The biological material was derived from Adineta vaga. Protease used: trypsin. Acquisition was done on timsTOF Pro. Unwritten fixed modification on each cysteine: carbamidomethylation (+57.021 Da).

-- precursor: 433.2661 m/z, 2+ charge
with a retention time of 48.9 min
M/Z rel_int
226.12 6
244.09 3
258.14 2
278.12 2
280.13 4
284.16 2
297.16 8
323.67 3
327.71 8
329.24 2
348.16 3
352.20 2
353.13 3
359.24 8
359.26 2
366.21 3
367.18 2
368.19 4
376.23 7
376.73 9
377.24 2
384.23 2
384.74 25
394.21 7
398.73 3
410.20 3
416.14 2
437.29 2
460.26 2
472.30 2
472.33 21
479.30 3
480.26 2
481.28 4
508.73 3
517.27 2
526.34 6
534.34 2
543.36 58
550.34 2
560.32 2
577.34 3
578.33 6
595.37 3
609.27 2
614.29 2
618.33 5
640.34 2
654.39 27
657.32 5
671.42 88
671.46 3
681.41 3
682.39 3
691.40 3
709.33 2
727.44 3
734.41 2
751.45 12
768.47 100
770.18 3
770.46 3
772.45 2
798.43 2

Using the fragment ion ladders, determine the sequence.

Precursor m/z 433.2661, charge 2+, neutral mass 864.518 Da.

Take water plus a proton (19.018) as the start and read the y series from the C-terminus:
y 359.24: +340.22 = a gap of unknown composition
y 472.33: +113.09 = L/I
y 543.36: +71.03 = A
y 671.42: +128.06 = Q
y 768.47: +97.05 = P
Step from the final y ion to the whole peptide (MH+): 97.05 = P

Reading from the N-terminal end, the b series starts at a proton (1.007):
b 394.21: +393.20 = a gap of unknown composition
b 578.33: +184.12 = possibly A + L/I
From the end of the b ladder to the whole peptide (MH+, less water): 269.18 = possibly L/I + R

The complement of y 359.24 lies 71.04 from b 578.33: A

What the steps support is PPQALA[269.18]; they leave the rest open. Each L may be isoleucine.

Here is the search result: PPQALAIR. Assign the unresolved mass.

IR accounts for the 269.18 gap (calc. 269.185).
The peptide's calculated mass is 864.518 Da.

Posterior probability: 99%
Annotation: 226.12 -> internal-PQ, 297.16 -> internal-PQA, 359.24 -> y3, 366.21 -> a4, 376.23 -> y7-NH3(2+), 384.74 -> y7(2+), 394.21 -> b4, 472.33 -> y4, 481.28 -> internal-PQALA, 543.36 -> y5, 550.34 -> a6, 560.32 -> b6-H2O, 578.33 -> b6, 654.39 -> y6-NH3, 671.42 -> y6, 751.45 -> y7-NH3, 768.47 -> y7